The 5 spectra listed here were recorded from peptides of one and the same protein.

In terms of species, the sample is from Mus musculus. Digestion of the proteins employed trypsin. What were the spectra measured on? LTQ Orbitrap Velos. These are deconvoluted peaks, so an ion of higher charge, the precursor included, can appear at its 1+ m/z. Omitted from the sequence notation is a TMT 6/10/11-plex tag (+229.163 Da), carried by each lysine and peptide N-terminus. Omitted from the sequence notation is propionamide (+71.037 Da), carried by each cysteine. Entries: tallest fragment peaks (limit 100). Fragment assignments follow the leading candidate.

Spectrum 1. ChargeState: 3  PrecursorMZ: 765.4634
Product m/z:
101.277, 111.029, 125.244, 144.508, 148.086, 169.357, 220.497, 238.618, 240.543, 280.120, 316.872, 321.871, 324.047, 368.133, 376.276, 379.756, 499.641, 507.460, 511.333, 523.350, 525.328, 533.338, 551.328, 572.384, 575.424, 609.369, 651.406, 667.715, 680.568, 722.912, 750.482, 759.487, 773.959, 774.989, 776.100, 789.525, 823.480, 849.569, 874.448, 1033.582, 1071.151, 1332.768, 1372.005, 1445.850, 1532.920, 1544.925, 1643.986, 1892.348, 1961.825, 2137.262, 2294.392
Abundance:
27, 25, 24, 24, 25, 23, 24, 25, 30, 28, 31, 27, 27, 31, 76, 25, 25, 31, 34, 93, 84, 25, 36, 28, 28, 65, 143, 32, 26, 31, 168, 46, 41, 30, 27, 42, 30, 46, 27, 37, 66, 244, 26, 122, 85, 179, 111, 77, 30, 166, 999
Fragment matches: 376.276 is y1 +K, 523.350 is y2 +F, 651.406 is y3 +Q, 750.482 is y4 +V, 789.525 is b3 +TTK, 525.328 is b5++ +PY, 609.369 is b7++ +PA, 1332.768 is b8 +D, 1445.850 is b9 +I, 1544.925 is b10 +V, 1643.986 is b11 +V, 2294.392 is p
Match: TTKPYPADIVVQFK
Certainty: 99%
Competing matches: none found

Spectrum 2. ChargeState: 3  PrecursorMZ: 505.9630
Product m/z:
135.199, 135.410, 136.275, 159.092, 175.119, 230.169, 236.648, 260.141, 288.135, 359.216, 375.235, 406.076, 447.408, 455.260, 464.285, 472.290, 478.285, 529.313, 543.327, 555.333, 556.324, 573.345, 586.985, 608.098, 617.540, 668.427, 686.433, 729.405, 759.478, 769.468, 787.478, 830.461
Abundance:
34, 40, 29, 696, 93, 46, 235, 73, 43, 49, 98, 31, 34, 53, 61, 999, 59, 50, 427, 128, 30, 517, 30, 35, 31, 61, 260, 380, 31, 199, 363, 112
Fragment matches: 175.119 is y1 +R, 375.235 is y3 +LS, 236.648 is y4++ +P, 543.327 is y5 +A, 729.405 is y6 +W, 830.461 is y7 +T, 359.216 is b1 +E, 472.290 is b2 +L, 573.345 is b3 +T, 686.433 is b4 +I, 787.478 is b5 +T, 455.260 is y4-NH3, 555.333 is b3-H2O, 668.427 is b4-H2O, 769.468 is b5-H2O, 759.478 is a5, 260.141 is int TW-CO, 288.135 is int TW, 159.092 is immonium W, 230.169 is intact tag
Match: ELTITWAPLSR
Certainty: 99%
Competing matches: none found

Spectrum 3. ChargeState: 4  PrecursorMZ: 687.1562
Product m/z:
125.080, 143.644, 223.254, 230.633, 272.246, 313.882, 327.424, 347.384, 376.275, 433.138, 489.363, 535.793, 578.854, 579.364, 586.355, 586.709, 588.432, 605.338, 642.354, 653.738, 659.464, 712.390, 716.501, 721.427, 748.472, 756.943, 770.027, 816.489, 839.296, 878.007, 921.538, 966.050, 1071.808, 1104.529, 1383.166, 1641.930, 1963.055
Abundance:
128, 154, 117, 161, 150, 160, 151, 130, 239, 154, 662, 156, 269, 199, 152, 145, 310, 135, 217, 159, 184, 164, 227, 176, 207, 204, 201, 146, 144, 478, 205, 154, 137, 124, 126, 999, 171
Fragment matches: 376.275 is y1 +K, 489.363 is y2 +L, 588.432 is y3 +V, 659.464 is y4 +A, 578.854 is b6++, 721.427 is b9++ +PST, 756.943 is b10++ +A, 1641.930 is b11 +E, 878.007 is b12++ +I, 921.538 is b13++ +S
Match: KVLEPMPSTAEISTSGAVLK
Certainty: 99%
Competing matches: none found

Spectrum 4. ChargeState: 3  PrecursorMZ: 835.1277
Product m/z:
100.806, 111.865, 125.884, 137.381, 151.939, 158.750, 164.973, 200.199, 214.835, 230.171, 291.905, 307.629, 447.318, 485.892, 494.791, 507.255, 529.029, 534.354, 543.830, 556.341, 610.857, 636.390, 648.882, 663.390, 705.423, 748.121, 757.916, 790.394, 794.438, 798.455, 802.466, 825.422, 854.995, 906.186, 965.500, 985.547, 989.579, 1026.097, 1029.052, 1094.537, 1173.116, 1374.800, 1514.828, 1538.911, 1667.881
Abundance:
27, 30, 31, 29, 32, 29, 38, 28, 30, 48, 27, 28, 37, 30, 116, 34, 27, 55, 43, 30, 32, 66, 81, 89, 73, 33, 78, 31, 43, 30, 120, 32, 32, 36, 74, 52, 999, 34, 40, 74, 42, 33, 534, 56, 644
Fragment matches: 447.318 is y2 +AK, 534.354 is y3 +S, 663.390 is y4 +E, 794.438 is y5 +M, 965.500 is y7 +GN, 1094.537 is y8 +E, 1514.828 is y12, 757.916 is y12++, 989.579 is b5, 543.830 is b6++ +P, 648.882 is b8++ +PI, 705.423 is b9++ +I, 1538.911 is b10 +E, 798.455 is b11++ +G, 985.547 is b14++ +NME, 1029.052 is b15++ +S, 230.171 is intact tag
Match: DAKTDPPIIEGNMESAK
Certainty: 99%
Competing matches: none found

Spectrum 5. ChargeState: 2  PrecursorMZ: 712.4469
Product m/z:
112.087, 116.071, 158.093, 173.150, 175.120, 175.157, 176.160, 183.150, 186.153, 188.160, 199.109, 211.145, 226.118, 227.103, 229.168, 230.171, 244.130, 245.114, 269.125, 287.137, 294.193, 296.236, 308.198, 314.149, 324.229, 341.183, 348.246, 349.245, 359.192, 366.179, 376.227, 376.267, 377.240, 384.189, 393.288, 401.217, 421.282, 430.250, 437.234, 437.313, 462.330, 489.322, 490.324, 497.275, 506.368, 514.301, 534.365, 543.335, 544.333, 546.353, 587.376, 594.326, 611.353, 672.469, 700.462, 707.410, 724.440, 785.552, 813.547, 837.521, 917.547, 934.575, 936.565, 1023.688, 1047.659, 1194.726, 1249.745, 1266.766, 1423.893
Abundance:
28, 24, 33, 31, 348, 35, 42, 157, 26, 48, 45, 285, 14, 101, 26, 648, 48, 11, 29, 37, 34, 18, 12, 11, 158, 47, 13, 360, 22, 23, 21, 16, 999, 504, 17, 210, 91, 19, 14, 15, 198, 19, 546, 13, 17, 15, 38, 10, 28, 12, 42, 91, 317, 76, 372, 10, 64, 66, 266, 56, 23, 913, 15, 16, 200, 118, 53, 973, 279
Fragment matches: 175.120 is y1 +R, 401.217 is y3 +PE, 514.301 is y4 +I, 611.353 is y5 +P, 724.440 is y6 +I, 837.521 is y7 +L, 934.575 is y8 +P, 1047.659 is y9 +I, 377.240 is b1 +F, 490.324 is b2 +I, 587.376 is b3 +P, 700.462 is b4 +L, 813.547 is b5 +I, 1023.688 is b7 +PI, 158.093 is y1-NH3, 287.137 is y2-NH3, 384.189 is y3-NH3, 497.275 is y4-NH3, 594.326 is y5-NH3, 707.410 is y6-NH3, 917.547 is y8-NH3, 349.245 is a1, 462.330 is a2, 672.469 is a4, 785.552 is a5, 1423.893 is p, 183.150 is int IP-CO, 199.109 is int PE-CO, 211.145 is int IP, 227.103 is int PE, 308.198 is int PIP, 324.229 is int IPL, 421.282 is int PLIP, 437.313 is int IPLI, 534.365 is int PLIPI, 112.087 is immonium R-NH3, 230.171 is intact tag
Match: FIPLIPIPER
Certainty: 99%
Competing matches: none found

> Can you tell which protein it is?
Contactin-1 (Cntn1, P12960).

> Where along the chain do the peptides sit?
FIPLIPIPER (226-235), TTKPYPADIVVQFK (236-249), KVLEPMPSTAEISTSGAVLK (277-296), DAKTDPPIIEGNMESAK (653-669), ELTITWAPLSR (724-734).

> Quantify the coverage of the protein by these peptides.
A total of 72 of 1020 residues (7%).